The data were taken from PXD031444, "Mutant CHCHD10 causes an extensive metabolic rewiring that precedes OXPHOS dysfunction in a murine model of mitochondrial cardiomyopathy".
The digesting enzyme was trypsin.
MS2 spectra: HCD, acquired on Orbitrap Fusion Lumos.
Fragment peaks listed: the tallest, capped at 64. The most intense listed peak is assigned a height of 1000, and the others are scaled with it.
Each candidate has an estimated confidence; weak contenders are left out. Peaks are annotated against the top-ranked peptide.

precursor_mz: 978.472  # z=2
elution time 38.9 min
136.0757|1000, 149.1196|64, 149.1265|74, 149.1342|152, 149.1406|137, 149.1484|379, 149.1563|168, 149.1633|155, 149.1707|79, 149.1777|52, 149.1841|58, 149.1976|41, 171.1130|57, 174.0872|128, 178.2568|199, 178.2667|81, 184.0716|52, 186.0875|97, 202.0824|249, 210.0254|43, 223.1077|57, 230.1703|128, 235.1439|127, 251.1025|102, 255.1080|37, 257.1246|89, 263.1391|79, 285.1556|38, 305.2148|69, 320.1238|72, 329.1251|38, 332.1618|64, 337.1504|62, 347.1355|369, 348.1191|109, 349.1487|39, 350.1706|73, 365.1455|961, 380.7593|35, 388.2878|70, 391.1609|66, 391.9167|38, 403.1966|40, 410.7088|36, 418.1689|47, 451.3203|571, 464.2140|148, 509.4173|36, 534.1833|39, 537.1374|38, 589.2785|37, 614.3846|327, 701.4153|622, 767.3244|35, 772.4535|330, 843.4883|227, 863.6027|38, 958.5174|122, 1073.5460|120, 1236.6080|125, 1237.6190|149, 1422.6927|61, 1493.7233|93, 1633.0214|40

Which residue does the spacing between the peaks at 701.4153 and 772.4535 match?
The difference is 71.0382, which corresponds to alanine (A), residue mass 71.0371.

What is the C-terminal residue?
K = lysine.

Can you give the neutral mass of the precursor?
The value is 1954.929 Da, the product of (m/z − 1.00728) and 2.

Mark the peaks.
136.0757 imm(Y) | 171.1130 VA internal | 174.0872 a2 | 184.0716 b2-H2O | 186.0875 GQ internal | 202.0824 b2 | 223.1077 SY-CO internal | 235.1439 YV-CO internal | 251.1025 SY internal | 257.1246 AGQ internal | 263.1391 YV internal | 305.2148 whole tag | 332.1618 SYV-H2O internal | 337.1504 a3 | 347.1355 b3-H2O | 348.1191 b3-NH3 | 349.1487 GQY internal | 350.1706 SYV internal | 365.1455 b3 | 451.3203 y1 | 464.2140 b4 | 614.3846 y2 | 701.4153 y3 | 772.4535 y4 | 843.4883 y5 | 958.5174 y6 | 1073.5460 y7 | 1236.6080 y8 | 1237.6190 y8 M+1

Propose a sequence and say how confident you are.
NSYVAGQYDDAASYK[TMTpro] (confident, 99%)